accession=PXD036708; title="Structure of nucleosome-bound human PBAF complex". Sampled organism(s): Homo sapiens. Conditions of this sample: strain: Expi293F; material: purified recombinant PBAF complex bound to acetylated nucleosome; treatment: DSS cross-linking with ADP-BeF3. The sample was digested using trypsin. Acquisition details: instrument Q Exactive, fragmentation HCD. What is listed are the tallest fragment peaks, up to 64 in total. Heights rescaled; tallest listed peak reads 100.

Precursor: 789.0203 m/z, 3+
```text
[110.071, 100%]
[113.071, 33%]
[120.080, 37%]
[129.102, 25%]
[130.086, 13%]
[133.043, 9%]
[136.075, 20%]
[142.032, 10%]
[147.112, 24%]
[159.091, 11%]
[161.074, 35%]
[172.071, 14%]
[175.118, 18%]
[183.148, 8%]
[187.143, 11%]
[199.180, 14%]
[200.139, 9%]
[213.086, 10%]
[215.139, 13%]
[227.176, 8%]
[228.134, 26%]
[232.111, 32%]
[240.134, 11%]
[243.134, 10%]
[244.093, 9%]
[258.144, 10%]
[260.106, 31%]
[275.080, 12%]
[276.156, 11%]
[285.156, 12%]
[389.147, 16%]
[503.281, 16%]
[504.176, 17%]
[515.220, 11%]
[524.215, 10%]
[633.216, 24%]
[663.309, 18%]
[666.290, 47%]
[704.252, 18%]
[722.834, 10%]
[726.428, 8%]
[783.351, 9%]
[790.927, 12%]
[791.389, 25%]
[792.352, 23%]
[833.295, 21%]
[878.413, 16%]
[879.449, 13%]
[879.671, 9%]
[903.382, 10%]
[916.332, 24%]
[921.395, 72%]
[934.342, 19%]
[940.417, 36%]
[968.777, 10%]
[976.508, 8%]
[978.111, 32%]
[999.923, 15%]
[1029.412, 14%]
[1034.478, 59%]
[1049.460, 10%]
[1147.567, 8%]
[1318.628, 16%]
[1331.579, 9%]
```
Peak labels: 147.112 (y1+ +K), 276.156 (y2+ +E), 503.281 (y5+ +GGL), 663.309 (y6+ +C(cam)), 792.352 (y7+ +E), 921.395 (y8+ +E), 1034.478 (y9+ +I), 1147.567 (y10+ +L), 1318.628 (y12+ +GN), 260.106 (b2+ +M(cam)A), 389.147 (b3+ +E), 504.176 (b4+ +D), 633.216 (b5+ +E), 704.252 (b6+ +A), 833.295 (b7+ +E), 934.342 (b8+ +T), 1331.579 (b12+), 129.102 (y1-H2O+), 130.086 (y1-NH3+), 258.144 (y2-H2O+), 903.382 (y8-H2O+), 916.332 (b8-H2O+), 1029.412 (b9-H2O+), 161.074 (a1+), 232.111 (a2+), 783.351 (precursor-NH3+++), 172.071 (internal-GN), 187.143 (internal-TI-CO), 199.180 (internal-LI-CO), 200.139 (internal-NL-CO), 215.139 (internal-TI), 227.176 (internal-LI), 228.134 (internal-NL), 243.134 (internal-IE), 275.080 (internal-C(cam)GG), 285.156 (internal-IGN), 133.043 (imm C(cam))
What it could be:
#1 M(cam)AEDEAETIGNLIEEC(cam)GGLEK - 35%
#2 (cam)-MAEDEAETIGNLIEEC(cam)GGLEK - 35%
The fragments leave the site open.